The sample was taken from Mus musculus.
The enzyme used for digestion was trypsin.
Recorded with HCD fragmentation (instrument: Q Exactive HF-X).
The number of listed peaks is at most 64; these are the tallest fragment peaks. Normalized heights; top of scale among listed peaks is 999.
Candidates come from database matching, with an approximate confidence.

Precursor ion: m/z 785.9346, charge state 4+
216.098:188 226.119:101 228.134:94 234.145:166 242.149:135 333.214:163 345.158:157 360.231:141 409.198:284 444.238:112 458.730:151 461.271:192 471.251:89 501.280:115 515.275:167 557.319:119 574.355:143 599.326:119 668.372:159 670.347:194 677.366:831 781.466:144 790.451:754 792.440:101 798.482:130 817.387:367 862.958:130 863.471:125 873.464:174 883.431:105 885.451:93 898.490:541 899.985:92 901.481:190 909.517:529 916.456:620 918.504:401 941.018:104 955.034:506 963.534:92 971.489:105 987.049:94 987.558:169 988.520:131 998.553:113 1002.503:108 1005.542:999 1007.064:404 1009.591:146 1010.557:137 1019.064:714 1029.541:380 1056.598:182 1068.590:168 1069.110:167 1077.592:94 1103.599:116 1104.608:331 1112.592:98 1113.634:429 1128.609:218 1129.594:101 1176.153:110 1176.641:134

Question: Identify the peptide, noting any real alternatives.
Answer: KDNIQAM[Oxidation]VIVPTRELALQVSQICIQVSK (confident)

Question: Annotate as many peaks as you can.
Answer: int(SQ) = 216.098 | b2-H2O = 226.119 | int(NI) = 228.134 | y2 = 234.145 | int(IQ) = 242.149 | y3 = 333.214 | int(QIC) = 345.158 | b7²⁺ = 409.198 | b8²⁺ = 458.730 | y4 = 461.271 | b4 = 471.251 | b9²⁺ = 515.275 | y5 = 574.355 | int(PTRELA) = 668.372 | b6 = 670.347 | y6 = 677.366 | y7 = 790.451 | b7 = 817.387 | b16²⁺ = 898.490 | y8-NH3 = 901.481 | b8 = 916.456 | y8 = 918.504 | b17²⁺ = 955.034 | y9-NH3 = 988.520 | y18-NH3²⁺ = 998.553 | y9 = 1005.542 | y18²⁺ = 1007.064 | b18-NH3²⁺ = 1010.557 | b18²⁺ = 1019.064 | b9 = 1029.541 | y19²⁺ = 1056.598 | b19²⁺ = 1068.590 | b20-NH3²⁺ = 1103.599 | y10 = 1104.608 | b10 = 1128.609 | b21²⁺ = 1176.153